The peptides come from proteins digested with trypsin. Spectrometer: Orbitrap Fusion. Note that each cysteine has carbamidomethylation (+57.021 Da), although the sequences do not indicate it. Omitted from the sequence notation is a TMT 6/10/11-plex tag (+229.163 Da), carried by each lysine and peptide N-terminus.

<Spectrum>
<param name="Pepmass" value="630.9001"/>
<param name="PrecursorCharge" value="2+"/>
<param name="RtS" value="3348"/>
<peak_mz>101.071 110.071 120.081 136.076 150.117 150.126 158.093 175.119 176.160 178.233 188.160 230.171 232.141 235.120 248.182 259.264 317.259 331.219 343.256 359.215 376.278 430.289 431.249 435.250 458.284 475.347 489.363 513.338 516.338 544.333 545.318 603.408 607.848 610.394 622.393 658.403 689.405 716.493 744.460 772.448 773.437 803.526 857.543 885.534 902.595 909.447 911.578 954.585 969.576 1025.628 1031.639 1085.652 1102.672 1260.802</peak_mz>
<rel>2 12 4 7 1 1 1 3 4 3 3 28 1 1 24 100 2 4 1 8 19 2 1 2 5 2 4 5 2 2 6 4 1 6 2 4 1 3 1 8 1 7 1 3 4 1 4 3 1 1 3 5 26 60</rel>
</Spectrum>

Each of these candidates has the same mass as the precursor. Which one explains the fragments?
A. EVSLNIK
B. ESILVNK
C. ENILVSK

Select A (EVSLNIK).

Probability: 99%
What each peak is: 230.171 [tag ion], 331.219 [a(1)], 359.215 [b(1)], 376.278 [y(1)], 430.289 [a(2)], 458.284 [b(2)], 489.363 [y(2)], 545.318 [b(3)], 603.408 [y(3)], 622.393 [precursor-17^2], 658.403 [b(4)], 716.493 [y(4)], 772.448 [b(5)], 803.526 [y(5)], 885.534 [b(6)], 902.595 [y(6)], 1260.802 [precursor]